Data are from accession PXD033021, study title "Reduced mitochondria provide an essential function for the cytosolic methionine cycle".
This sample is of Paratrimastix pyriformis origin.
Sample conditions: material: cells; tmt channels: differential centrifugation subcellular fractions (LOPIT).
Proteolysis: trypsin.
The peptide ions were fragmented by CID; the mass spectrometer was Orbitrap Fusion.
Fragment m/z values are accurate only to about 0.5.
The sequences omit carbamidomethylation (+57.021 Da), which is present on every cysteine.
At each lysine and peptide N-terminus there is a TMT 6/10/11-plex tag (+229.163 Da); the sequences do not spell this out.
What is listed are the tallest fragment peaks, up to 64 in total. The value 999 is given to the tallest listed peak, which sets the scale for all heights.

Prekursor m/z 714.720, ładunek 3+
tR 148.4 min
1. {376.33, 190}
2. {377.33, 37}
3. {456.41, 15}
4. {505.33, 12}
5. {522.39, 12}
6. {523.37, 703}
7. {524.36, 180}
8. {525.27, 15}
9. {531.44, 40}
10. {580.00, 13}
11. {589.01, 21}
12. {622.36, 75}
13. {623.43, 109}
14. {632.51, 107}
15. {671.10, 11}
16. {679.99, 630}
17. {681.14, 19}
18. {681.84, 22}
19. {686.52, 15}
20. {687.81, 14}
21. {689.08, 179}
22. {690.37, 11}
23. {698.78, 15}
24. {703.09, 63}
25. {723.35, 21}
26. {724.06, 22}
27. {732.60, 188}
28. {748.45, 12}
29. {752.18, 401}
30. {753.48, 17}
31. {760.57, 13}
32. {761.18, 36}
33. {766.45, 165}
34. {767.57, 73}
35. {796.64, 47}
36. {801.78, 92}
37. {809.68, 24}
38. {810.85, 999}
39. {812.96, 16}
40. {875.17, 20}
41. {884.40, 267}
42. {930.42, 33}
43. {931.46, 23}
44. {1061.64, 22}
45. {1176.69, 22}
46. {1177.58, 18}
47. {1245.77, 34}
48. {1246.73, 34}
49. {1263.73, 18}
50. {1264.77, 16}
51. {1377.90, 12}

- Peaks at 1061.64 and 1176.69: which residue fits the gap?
  The separation is 115.05, consistent with aspartate (D) at residue mass 115.03.

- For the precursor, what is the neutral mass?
  Result 2141.138 Da; calc: (m/z − 1.00728) × 3.

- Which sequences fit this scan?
  ILTEDEMDSLSGVFK
Probability: 99%

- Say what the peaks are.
  810.85 (b13 2+) | 523.37 (y2) | 679.99 (b10-H2O 2+) | 752.18 (b12-H2O 2+) | 884.40 (b14 2+) | 376.33 (y1) | 732.60 (b11 2+) | 524.36 (y2 iso1) | 689.08 (b10 2+) | 766.45 (y5) | 623.43 (b9-H2O 2+) | 632.51 (b9 2+) | 622.36 (y3) | 767.57 (y5 iso1) | 531.44 (b7 2+) | 377.33 (y1 iso1) | 761.18 (b12 2+) | 930.42 (b6) | 931.46 (b6 iso1) | 1176.69 (b8) | 1061.64 (b7) | 723.35 (b11-H2O 2+) | 589.01 (b8 2+) | 875.17 (b14-H2O 2+) | 1177.58 (b8 iso1)

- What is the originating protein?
  Uncharacterized protein (PAPYR_6449, A0ABQ8UHQ2), residues 225 to 239.

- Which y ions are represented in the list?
  y1, y2, y3 and y5.

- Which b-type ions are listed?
  b6, b7, b8, b9, b10, b11, b12, b13 and b14.

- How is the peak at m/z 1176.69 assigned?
  Ion: b8. m/z: 1176.69. Corresponds to the first 8 residues (ILTEDEMD), charge 1+.